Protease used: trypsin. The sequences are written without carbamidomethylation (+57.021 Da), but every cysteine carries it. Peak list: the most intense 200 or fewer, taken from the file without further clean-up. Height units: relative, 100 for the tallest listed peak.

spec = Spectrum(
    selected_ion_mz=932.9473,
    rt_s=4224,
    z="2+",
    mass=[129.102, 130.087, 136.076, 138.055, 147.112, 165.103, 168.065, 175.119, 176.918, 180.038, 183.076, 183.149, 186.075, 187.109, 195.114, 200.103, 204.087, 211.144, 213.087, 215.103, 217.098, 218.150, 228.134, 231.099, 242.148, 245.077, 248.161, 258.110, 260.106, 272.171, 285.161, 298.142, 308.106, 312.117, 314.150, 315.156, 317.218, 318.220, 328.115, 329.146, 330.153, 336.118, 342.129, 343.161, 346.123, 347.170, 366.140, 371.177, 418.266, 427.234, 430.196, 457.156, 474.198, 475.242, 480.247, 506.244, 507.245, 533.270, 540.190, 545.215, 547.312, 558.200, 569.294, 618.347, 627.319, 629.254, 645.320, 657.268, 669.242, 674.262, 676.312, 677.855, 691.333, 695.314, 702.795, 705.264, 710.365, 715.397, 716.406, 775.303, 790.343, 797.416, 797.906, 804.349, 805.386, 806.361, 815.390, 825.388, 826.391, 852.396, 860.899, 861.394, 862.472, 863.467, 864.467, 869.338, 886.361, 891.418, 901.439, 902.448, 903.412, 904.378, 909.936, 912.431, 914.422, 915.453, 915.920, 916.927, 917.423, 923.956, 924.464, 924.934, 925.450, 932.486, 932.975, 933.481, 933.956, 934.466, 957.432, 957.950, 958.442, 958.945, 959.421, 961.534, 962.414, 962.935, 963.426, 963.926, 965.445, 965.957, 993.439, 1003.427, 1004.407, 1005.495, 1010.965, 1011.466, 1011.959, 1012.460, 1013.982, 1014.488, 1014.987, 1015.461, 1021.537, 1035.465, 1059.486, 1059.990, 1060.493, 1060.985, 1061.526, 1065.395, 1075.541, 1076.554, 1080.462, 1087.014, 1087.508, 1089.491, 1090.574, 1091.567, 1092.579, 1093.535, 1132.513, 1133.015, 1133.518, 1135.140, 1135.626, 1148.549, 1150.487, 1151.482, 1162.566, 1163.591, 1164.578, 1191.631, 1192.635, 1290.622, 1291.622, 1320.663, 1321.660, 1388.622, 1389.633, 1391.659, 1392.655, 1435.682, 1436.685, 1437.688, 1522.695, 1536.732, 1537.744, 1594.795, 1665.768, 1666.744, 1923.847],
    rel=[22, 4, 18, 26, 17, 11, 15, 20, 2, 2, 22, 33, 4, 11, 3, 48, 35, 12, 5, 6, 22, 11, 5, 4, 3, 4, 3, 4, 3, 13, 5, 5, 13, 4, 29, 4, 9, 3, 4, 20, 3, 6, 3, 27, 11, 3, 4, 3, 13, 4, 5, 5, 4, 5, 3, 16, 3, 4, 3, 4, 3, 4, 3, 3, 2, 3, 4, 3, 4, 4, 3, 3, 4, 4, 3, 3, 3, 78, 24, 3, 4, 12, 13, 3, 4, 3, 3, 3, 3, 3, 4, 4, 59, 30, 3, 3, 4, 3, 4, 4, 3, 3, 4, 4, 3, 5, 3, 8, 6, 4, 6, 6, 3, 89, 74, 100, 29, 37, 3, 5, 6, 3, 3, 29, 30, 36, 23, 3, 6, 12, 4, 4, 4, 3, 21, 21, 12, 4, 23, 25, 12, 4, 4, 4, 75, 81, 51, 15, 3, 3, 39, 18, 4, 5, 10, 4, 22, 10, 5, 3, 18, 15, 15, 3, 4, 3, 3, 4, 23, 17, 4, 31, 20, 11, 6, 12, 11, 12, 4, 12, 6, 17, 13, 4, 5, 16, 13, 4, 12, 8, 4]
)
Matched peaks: 129.10 [y1-18], 130.09 [y1-17], 147.11 [y1], 183.08 [b2-17], 200.10 [b2], 218.15 [y2], 298.14 [internal PAE], 312.12 [b3-17], 317.22 [y3], 318.22 [y3+i], 328.12 [internal ETD-18], 329.15 [b3], 330.15 [b3+i], 346.12 [internal ETD], 418.27 [y4], 430.20 [b4], 545.22 [b5], 547.31 [y5], 569.29 [internal PAETVA], 618.35 [y6], 674.26 [b6], 715.40 [y7], 716.41 [y7+i], 775.30 [b7], 862.47 [y8], 961.53 [y9], 1003.43 [b9], 1090.57 [y10], 1150.49 [b10], 1151.48 [b10+i], 1191.63 [y11], 1192.64 [y11+i], 1320.66 [y12], 1321.66 [y12+i], 1435.68 [y13], 1436.69 [y13+i], 1437.69 [y13+2i], 1536.73 [y14], 1537.74 [y14+i], 1665.77 [y15]
Assignment: AQETDETEVFPAETVAK [99%]
Calculated monoisotopic mass: 1863.8738 Da | Explained intensity: 26% | Cleavages seen: 15 of 16 | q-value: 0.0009 | Cleavage: one end was not made by the enzyme | Order taken from the database: A1-Q2